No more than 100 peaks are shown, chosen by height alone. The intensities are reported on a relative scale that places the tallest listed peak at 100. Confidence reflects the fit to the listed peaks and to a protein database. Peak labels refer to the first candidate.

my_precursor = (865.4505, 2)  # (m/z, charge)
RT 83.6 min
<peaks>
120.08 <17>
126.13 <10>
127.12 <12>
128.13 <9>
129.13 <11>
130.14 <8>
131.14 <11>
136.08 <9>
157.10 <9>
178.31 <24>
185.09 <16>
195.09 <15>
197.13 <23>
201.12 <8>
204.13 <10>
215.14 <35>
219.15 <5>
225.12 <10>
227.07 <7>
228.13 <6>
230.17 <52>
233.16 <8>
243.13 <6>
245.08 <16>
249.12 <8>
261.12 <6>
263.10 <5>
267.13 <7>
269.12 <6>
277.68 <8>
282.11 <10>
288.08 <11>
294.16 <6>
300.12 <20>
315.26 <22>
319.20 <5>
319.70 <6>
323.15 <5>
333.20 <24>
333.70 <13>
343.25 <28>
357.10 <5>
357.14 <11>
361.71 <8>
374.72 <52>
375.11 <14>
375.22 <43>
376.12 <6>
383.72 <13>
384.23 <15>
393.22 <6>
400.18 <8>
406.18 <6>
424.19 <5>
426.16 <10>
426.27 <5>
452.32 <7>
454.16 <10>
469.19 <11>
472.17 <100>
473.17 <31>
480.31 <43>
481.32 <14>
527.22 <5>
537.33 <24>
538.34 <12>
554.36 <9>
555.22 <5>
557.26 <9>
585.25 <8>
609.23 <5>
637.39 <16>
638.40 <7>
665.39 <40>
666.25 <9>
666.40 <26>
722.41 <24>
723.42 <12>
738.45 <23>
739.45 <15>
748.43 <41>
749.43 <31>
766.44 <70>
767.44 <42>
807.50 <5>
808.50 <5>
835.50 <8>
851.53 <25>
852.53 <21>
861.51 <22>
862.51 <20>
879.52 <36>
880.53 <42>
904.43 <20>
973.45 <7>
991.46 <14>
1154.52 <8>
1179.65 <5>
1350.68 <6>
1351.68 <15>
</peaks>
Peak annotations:
| m/z | ion |
|---|---|
| 120.08 | imm(F) |
| 126.13 | reporter ion |
| 127.12 | reporter ion |
| 128.13 | reporter ion |
| 129.13 | reporter ion |
| 130.14 | reporter ion |
| 131.14 | reporter ion |
| 230.17 | whole tag |
| 249.12 | y2-H2O |
| 267.13 | y2 |
| 282.11 | internal PSD-H2O |
| 288.08 | internal DGD |
| 300.12 | internal PSD |
| 315.26 | a1 |
| 323.15 | internal HGQ |
| 343.25 | b1 |
| 357.14 | internal PSDG |
| 375.11 | internal SDGD |
| 376.12 | internal SDGD isotope |
| 424.19 | internal HGQT |
| 452.32 | a2 |
| 472.17 | internal PSDGD |
| 473.17 | internal PSDGD isotope |
| 480.31 | b2 |
| 481.32 | b2 isotope |
| 537.33 | b3 |
| 538.34 | b3 isotope |
| 585.25 | internal PSDGDI |
| 637.39 | a4 |
| 638.40 | a4 isotope |
| 665.39 | b4 |
| 666.40 | b4 isotope |
| 738.45 | a5 |
| 739.45 | a5 isotope |
| 748.43 | b5-H2O |
| 749.43 | b5-H2O isotope |
| 766.44 | b5 |
| 767.44 | b5 isotope |
| 851.53 | a6 |
| 852.53 | a6 isotope |
| 861.51 | b6-H2O |
| 862.51 | b6-H2O isotope |
| 879.52 | b6 |
| 1350.68 | b11 |
Rank 1: (tmt)-IHGQTIPSDGDIFT - 99%
Formula: C74[13C]4H121N18[15N]O25
Explained intensity: 58%
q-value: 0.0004
From protein: Aldehyde dehydrogenase 1A1 (Aldh1a1, P24549)
Location: 140-153
Organism: Mus musculus
Neutral mass: 1728.886 Da

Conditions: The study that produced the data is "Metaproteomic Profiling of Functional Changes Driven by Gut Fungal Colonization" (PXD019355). Species sampled: Mus musculus. Recorded for this sample: material: jejunal tissue. The protease used was trypsin. Run on Orbitrap Fusion Lumos, fragmented with HCD.